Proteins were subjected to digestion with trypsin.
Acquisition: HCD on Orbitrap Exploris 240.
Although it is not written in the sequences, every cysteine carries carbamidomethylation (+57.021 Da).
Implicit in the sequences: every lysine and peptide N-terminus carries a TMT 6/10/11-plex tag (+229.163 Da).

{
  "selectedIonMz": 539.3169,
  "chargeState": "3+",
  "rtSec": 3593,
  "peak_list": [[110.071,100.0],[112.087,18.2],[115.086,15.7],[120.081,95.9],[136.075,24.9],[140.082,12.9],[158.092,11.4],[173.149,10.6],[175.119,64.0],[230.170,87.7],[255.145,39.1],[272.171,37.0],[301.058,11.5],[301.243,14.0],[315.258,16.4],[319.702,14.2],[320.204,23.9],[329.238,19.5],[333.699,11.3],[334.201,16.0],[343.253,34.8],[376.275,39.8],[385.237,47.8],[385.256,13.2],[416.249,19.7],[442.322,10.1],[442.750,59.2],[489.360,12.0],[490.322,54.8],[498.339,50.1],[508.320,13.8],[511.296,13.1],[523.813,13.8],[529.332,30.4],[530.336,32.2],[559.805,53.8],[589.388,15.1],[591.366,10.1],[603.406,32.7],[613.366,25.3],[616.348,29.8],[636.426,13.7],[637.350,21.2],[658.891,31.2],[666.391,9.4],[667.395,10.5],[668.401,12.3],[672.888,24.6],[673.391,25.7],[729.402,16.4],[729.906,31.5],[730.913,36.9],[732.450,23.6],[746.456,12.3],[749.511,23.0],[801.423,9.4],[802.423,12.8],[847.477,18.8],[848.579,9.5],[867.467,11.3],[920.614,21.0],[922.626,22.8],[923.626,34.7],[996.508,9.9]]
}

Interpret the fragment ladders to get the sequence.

Precursor m/z 539.3169 at 3+ works out to 1614.929 Da neutral mass.

The y ions, taken from the C-terminus, build up from water plus a proton (19.018):
y1 175.119: +156.101 = R
y2 272.171: +97.052 = P
y3 385.256: +113.085 = L/I
y4 498.339: +113.083 = L/I
y5 613.366: +115.027 = D
Gap from the last y ion to MH+: 1002.57 = a gap of unknown composition

Reading the b ions from the N-terminus, with a proton (1.007) as the start:
b1 343.253: +342.246 = L/I with the terminal +229.16
b2 490.322: +147.069 = F
b3 603.406: +113.084 = L/I
b4 732.450: +129.044 = E
b5 847.477: +115.027 = D

Across the two ladders, b 847.477 to the complement of y 613.366: 156.10 = R

Record: peptide LFLEDRDLLPR, matched; mass 1614.930 Da, calculated. Note that the steps do not separate L from I.

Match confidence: 0.99
Fragment ions: 120.081 is immonium F, 230.170 is cleaved tag, 175.119 is y1, 442.750 is y7++, 490.322 is b2, 559.805 is b7++, 498.339 is y4, 385.237 is y6++, 255.145 is y2-NH3, 272.171 is y2, 343.253 is b1, 603.406 is b3, 616.348 is b8++, 673.391 is b9++ M+1, 613.366 is y5, 672.888 is b9++, 732.450 is b4, 637.350 is y10++, 847.477 is b5, 112.087 is immonium R-NH3, 315.258 is a1, 385.256 is y3, 158.092 is y1-NH3, 867.467 is y7-NH3, 996.508 is y8-NH3